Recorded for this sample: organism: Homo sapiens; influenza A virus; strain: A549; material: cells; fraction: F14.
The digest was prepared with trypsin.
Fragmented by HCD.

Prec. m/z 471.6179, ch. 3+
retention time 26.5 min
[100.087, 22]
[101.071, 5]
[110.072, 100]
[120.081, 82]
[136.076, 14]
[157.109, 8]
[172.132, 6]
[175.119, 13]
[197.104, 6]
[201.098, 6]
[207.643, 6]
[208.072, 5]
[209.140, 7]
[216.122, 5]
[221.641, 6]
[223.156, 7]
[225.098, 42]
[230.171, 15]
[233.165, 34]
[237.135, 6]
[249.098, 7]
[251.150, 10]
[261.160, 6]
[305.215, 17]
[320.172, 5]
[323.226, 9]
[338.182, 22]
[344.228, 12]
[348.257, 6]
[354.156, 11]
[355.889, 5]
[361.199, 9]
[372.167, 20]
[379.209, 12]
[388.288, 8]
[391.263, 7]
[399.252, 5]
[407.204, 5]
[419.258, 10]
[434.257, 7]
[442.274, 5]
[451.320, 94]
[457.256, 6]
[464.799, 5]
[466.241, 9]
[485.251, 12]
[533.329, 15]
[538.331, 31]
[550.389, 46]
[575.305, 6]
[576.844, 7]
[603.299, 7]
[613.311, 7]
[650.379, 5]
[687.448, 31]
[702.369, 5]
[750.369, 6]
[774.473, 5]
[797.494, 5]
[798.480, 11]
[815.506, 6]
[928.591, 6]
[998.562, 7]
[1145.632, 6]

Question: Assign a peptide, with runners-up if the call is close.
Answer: {"IFSHLQHVK(+304.21)": "99%"}

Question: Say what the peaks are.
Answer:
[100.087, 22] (?)
[101.071, 5] (Q immonium)
[110.072, 100] (H immonium)
[120.081, 82] (F immonium)
[136.076, 14] (?)
[157.109, 8] (?)
[172.132, 6] (?)
[175.119, 13] (?)
[197.104, 6] (SH-CO internal)
[201.098, 6] (?)
[207.643, 6] (?)
[208.072, 5] (?)
[209.140, 7] (HV-CO internal)
[216.122, 5] (?)
[221.641, 6] (?)
[223.156, 7] (HL-CO internal)
[225.098, 42] (SH internal)
[230.171, 15] (?)
[233.165, 34] (a2+)
[237.135, 6] (HV internal)
[249.098, 7] (?)
[251.150, 10] (HL internal)
[261.160, 6] (b2+)
[305.215, 17] (intact tag)
[320.172, 5] (SHL-H2O internal)
[323.226, 9] (?)
[338.182, 22] (SHL internal)
[344.228, 12] (y3++)
[348.257, 6] (?)
[354.156, 11] (FSH-H2O internal)
[355.889, 5] (y6+++)
[361.199, 9] (?)
[372.167, 20] (FSH internal)
[379.209, 12] (HLQ internal)
[388.288, 8] (?)
[391.263, 7] (?)
[399.252, 5] (?)
[407.204, 5] (?)
[419.258, 10] (?)
[434.257, 7] (?)
[442.274, 5] (?)
[451.320, 94] (y1+)
[457.256, 6] (a4+)
[464.799, 5] (y5++)
[466.241, 9] (SHLQ internal)
[485.251, 12] (b4+)
[533.329, 15] (y6++)
[538.331, 31] (?)
[550.389, 46] (y2+)
[575.305, 6] (?)
[576.844, 7] (y7++)
[603.299, 7] (?)
[613.311, 7] (?)
[650.379, 5] (y8++)
[687.448, 31] (y3+)
[702.369, 5] (?)
[750.369, 6] (?)
[774.473, 5] (?)
[797.494, 5] (y4-H2O+)
[798.480, 11] (y4-NH3+)
[815.506, 6] (y4+)
[928.591, 6] (y5+)
[998.562, 7] (?)
[1145.632, 6] (?)